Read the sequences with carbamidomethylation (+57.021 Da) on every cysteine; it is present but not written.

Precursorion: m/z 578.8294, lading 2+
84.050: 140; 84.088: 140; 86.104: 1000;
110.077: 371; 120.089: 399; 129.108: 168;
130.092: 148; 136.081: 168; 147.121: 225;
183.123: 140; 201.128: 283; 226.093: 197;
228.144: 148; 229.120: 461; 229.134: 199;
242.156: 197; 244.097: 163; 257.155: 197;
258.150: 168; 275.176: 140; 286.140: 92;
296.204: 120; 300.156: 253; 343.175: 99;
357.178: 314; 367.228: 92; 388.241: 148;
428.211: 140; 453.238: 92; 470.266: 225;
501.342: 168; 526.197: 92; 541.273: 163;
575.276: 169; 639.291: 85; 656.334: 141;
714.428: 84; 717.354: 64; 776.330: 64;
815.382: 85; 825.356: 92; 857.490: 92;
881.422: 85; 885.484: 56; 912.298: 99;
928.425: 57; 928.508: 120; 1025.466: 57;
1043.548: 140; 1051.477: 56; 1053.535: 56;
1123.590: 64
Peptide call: IDALNELLQK
How sure: 99%
Alternatives: none in contention
Elemental formula: C51H89N13O17; Precursor mass error: -4.9 ppm; Matched intensity: 32%; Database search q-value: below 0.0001; Stretches of unproven order: L4-E6, Q9-K10
Annotation:
- 275.176: y2
- 388.241: y3
- 501.342: y4
- 857.490: y7
- 1043.548: y9
- 229.120: b2
- 300.156: b3
- 656.334: b6
- 258.150: y2-NH3
- 639.291: b6-NH3
- 201.128: a2
- 357.178: LNE internal
- 428.211: ALNE internal
- 470.266: LNEL internal

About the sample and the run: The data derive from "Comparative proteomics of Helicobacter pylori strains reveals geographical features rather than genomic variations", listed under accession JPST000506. Sample conditions: organism: Helicobacter pylori. The peptides result from digestion with trypsin.